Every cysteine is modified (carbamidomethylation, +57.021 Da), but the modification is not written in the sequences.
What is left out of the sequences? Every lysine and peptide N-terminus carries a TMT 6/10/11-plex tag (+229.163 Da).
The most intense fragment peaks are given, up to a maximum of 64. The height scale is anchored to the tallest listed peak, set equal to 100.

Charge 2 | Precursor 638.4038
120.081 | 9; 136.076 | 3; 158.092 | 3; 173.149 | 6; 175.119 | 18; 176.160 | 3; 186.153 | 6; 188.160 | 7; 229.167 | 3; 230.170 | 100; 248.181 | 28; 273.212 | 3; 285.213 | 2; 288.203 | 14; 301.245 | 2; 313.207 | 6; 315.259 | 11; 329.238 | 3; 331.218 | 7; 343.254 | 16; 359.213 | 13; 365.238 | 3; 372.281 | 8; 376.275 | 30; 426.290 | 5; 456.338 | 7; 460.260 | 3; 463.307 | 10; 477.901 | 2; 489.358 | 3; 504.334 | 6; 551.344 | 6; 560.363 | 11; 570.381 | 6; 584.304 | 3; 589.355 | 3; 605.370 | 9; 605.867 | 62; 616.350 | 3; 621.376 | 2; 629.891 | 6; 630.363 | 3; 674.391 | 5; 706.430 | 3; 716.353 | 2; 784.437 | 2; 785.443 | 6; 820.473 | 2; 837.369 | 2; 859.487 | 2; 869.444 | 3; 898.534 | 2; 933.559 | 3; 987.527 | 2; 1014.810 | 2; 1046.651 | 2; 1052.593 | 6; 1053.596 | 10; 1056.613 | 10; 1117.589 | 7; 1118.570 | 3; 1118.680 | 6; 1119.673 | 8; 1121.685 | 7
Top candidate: LLNTTQK
Confidence in the match: 99%
Competing matches: nothing close
Chemical formula: C51[13C]8H104N12[15N]2O16; Calculated monoisotopic mass: 1274.7964 Da; Precursor error: -2.6 ppm; From protein: Dystonin (DST, Q03001); Taxon: Homo sapiens
Fragment assignments: 230.170 -> tag ion | 315.259 -> a1 | 343.254 -> b1 | 376.275 -> y1 | 456.338 -> b2 | 504.334 -> y2 | 570.381 -> b3 | 629.891 -> prec-NH3^2 | 706.430 -> y4 | 820.473 -> y5 | 933.559 -> y6

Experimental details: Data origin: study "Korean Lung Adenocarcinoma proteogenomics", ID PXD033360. The sample originates from Homo sapiens. Sample details: material: lung tissue; clinical group: never-smoker lung adenocarcinoma without EGFR or ALK alteration; extract: tryptic peptides, high-pH reversed-phase fraction, global proteome; fraction: 22. Peptides were produced with trypsin as the protease. Which instrument and fragmentation? Q Exactive and HCD.